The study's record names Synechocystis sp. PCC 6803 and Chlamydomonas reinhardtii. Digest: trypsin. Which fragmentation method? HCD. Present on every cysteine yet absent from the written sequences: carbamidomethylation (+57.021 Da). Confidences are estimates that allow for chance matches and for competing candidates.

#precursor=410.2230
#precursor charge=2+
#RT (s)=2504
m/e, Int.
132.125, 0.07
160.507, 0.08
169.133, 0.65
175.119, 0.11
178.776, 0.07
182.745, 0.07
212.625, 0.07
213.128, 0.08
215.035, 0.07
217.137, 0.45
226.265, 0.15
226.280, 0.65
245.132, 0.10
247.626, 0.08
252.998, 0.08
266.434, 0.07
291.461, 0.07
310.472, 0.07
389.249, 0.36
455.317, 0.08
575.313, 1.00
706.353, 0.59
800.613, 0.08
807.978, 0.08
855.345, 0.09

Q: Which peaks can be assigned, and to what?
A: y1 175.119 | a2 217.137 | b2 245.132 | y3 389.249 | y5 575.313 | y6 706.353

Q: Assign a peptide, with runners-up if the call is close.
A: LMADTLR
Match confidence: fairly high, 90%

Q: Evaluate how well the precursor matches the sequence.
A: We calculate m/z 410.2233, so the error is -0.7 ppm.

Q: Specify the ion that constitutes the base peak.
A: m/z 575.313 corresponds to y5, i.e. the last 5 residues (ADTLR), charge 1+.